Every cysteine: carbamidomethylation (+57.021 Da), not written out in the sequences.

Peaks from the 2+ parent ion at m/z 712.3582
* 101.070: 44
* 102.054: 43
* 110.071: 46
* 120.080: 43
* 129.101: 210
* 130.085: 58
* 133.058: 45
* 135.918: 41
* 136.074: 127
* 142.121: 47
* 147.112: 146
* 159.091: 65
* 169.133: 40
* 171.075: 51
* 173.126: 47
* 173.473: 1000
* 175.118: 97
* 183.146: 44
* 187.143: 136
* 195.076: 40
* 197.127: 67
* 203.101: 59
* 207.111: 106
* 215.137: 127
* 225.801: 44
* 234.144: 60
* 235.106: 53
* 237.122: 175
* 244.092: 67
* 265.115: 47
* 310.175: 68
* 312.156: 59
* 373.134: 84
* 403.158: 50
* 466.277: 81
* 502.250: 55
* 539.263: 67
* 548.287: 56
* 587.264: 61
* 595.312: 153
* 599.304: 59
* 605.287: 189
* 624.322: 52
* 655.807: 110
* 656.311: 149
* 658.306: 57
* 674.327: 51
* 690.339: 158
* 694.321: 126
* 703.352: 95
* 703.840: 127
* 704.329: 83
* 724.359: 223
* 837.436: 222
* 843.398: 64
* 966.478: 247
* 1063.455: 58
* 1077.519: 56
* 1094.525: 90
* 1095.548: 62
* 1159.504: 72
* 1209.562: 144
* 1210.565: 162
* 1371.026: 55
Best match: LTDQELEEYRK - 0.99
PTMs: none
Monoisotopic mass: 1422.6991 Da
Error: +1.9 ppm
Cleavages seen: 9 of 10
Precursor neutral mass: 1422.702 Da
Order not fixed by the main ion series: Y9-R10
Fragment assignments: 101.070 imm. Q, 102.054 imm. E, 129.101 y1-H2O, 130.085 y1-NH3, 136.074 imm. Y, 147.112 y1, 187.143 a2, 197.127 b2-H2O, 215.137 b2, 312.156 b3-H2O, 373.134 int(DQE), 466.277 y3, 539.263 y8-NH3(2+), 587.264 b5, 595.312 y4, 605.287 y9(2+), 655.807 y10(2+), 656.311 y10(2+) 13C, 703.352 precursor-H2O(2+), 703.840 precursor-NH3(2+), 724.359 y5, 837.436 y6, 966.478 y7, 1077.519 y8-NH3, 1094.525 y8, 1209.562 y9, 1210.565 y9 13C

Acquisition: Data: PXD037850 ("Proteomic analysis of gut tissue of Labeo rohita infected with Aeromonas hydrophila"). The material is from Labeo rohita. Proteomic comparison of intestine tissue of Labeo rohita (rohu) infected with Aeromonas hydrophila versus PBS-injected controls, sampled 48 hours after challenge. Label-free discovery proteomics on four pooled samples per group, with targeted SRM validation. Conditions of this sample: material: intestine tissue; treatment: vehicle (PBS injection); time: 48 hours post infection. Cleavage enzyme: trypsin. Fragmentation: HCD; instrument: Orbitrap Fusion.